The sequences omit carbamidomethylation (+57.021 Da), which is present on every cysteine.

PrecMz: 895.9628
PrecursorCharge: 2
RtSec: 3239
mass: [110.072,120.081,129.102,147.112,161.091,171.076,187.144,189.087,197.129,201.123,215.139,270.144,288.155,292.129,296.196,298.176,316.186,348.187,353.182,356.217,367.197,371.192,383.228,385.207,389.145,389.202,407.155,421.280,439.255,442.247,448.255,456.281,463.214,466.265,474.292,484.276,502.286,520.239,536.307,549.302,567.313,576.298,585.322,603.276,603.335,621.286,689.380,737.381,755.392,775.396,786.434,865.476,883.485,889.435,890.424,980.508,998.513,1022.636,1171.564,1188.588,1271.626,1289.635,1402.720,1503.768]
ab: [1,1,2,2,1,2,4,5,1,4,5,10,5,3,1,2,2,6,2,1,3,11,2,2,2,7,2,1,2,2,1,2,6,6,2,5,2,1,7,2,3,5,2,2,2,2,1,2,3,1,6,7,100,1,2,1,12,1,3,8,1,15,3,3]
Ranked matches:
* TSVTLTW(+3.99)DPPLLDGGSK | 0.90
PTMs: oxidation to kynurenine on W7; Formula: C79H127N19O28; Monoisotopic mass: 1789.9098 Da; Precursor mass error: +0.7 ppm; Bonds covered: 13 of 16; Protein: Titin (TTN, Q8WZ42); Position in protein: 22893-22909; Precursor neutral mass: 1789.911 Da
Explained peaks: 129.102 [y1-H2O], 147.112 [y1], 161.091 [a2], 171.076 [b2-H2O], 187.144 [internal-TL-CO], 189.087 [b2], 197.129 [internal-TL-H2O], 201.123 [internal-VT], 215.139 [internal-TL], 270.144 [b3-H2O], 288.155 [b3], 292.129 [internal-TW(+3.99)], 298.176 [internal-TLT-H2O], 316.186 [internal-TLT], 348.187 [y4], 371.192 [b4-H2O], 385.207 [y8-NH3^2], 389.145 [internal-TW(+3.99)D-H2O], 389.202 [b4], 407.155 [internal-TW(+3.99)D], 421.280 [internal-PPLL], 439.255 [internal-PLLD], 442.247 [y9^2], 463.214 [y5], 474.292 [a5], 484.276 [b5-H2O], 502.286 [b5], 520.239 [internal-LTW(+3.99)D], 536.307 [internal-PPLLD], 576.298 [y6], 585.322 [b6-H2O], 603.335 [b6], 689.380 [y7], 775.396 [b7-H2O], 786.434 [y8], 865.476 [y9-H2O], 883.485 [y9], 890.424 [b8-H2O], 980.508 [y10-H2O], 998.513 [y10], 1171.564 [y11-NH3], 1188.588 [y11], 1271.626 [y12-H2O], 1289.635 [y12], 1402.720 [y13], 1503.768 [y14]

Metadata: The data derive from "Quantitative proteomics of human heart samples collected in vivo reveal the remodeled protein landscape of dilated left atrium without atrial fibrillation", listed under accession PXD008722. The sample comes from Homo sapiens. Sample details: material: right atrium biopsy; clinical group: mitral valve regurgitation; fraction: 12. Digested with trypsin. Tandem mass spectra were obtained on Q Exactive by means of HCD fragmentation.